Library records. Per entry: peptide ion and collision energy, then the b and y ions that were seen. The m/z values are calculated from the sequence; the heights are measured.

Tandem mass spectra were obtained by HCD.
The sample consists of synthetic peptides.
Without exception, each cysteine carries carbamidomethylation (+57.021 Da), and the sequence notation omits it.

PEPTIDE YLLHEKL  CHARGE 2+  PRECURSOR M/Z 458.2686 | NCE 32
132.102: 25 y1
260.197: 32 y2
263.653: 18 y4^2
277.155: 57 b2
320.195: 17 y5^2
376.737: 18 y6^2
389.239: 40 y3
390.239: 8 b3
526.298: 95 y4
527.298: 33 b4
639.382: 100 y5
656.340: 13 b5
752.466: 42 y6
784.435: 9 b6

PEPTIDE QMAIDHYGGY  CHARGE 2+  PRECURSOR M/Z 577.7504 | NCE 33
182.081: 88 y1
239.103: 51 y2
260.106: 22 b2
296.124: 18 y3
331.143: 18 b3
412.682: 8 y7^2
444.228: 1 b4
448.201: 3 y8^2
459.187: 33 y4
487.213: 16 b9^2
559.254: 1 b5
596.246: 55 y5
696.313: 7 b6
711.273: 100 y6
824.357: 49 y7
859.377: 3 b7
895.394: 85 y8
973.420: 3 b9
1026.435: 12 y9

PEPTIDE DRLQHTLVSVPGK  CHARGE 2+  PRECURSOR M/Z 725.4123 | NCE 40
147.113: 35 y1
204.134: 59 y2
272.135: 3 b2
301.187: 100 y3
376.196: 51 b6^2
385.219: 2 b3
400.255: 3 y4
432.738: 14 b7^2
482.272: 6 b8^2
513.278: 10 b4
525.788: 5 b9^2
575.322: 2 b10^2
650.337: 11 b5
751.385: 6 b6
864.469: 7 b7
963.537: 4 b8
1050.569: 11 b9
1149.637: 7 b10

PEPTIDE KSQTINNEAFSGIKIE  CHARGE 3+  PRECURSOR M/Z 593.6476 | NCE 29
148.060: 32 y1
216.134: 2 b2
261.145: 11 y2
323.692: 6 y6^2
336.687: 2 b6^2
344.193: 9 b3
389.239: 37 y3
393.709: 22 b7^2
397.226: 15 y7^2
445.241: 9 b4
458.230: 48 b8^2
493.749: 6 b9^2
502.324: 10 y4
558.325: 24 b5
559.345: 49 y5
567.283: 3 b10^2
610.799: 3 b11^2
611.309: 3 y11^2
646.377: 100 y6
672.367: 21 b6
786.410: 31 b7
793.445: 73 y7
816.441: 7 b15^2
864.483: 30 y8
915.453: 30 b8
986.490: 47 b9
1133.559: 4 b10
1277.612: 3 b12

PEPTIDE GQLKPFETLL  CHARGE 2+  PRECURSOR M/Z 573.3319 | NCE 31
132.102: 31 y1
186.087: 64 b2
245.186: 34 y2
299.171: 27 b3
400.719: 4 b7^2
427.266: 7 b4
451.243: 5 b8^2
671.388: 9 b6
719.397: 10 y6
800.430: 34 b7
847.492: 13 y7
901.478: 100 b8
960.576: 11 y8
1014.562: 17 b9

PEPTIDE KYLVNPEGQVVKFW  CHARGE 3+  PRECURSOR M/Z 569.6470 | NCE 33
205.097: 34 y1
290.168: 4 y4^2
292.166: 9 b2
309.684: 10 b5^2
339.702: 4 y5^2
352.166: 65 y2
358.211: 8 b6^2
403.732: 1 y6^2
405.250: 23 b3
422.732: 5 b7^2
451.243: 3 b8^2
480.261: 63 y3
504.318: 45 b4
545.290: 20 y9^2
564.806: 2 b10^2
579.329: 60 y4
618.361: 100 b5
678.397: 25 y5
715.414: 4 b6
751.922: 1 b13^2
806.456: 4 y6
844.456: 13 b7
863.477: 24 y7
901.478: 8 b8
992.520: 2 y8
1029.536: 15 b9
1128.605: 2 b10
1227.673: 1 b11

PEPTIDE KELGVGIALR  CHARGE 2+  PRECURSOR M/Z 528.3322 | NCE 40
175.119: 33 y1
258.145: 12 b2
288.203: 4 y2
359.240: 9 y3
371.229: 8 b3
428.250: 3 b4
472.324: 5 y4
527.319: 2 b5
529.346: 42 y5
628.414: 14 y6
685.436: 77 y7
768.461: 1 b8
798.520: 100 y8
927.562: 61 y9

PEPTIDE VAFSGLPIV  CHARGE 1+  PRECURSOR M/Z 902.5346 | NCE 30
171.113: 5 b2
231.170: 8 y2
318.181: 4 b3
328.223: 100 y3
405.213: 9 b4
441.307: 7 y4
462.235: 19 b5
575.319: 22 b6
672.372: 5 b7
785.456: 2 b8

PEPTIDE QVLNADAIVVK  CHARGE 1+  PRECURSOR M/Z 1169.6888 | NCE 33
147.113: 12 y1
228.134: 57 b2
246.181: 18 y2
341.218: 31 b3
345.250: 35 y3
455.261: 14 b4
458.334: 31 y4
526.298: 27 b5
529.371: 65 y5
641.325: 36 b6
644.398: 28 y6
712.362: 100 b7
715.435: 15 y7
825.446: 84 b8
829.478: 22 y8
924.515: 43 b9
942.562: 28 y9
1023.583: 8 b10

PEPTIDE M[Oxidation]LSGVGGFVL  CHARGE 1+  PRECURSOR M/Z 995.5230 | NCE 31
261.127: 100 b2
348.159: 47 b3
405.180: 38 b4
504.249: 56 b5
618.292: 33 b7
735.404: 15 y8
765.360: 42 b8
864.428: 19 b9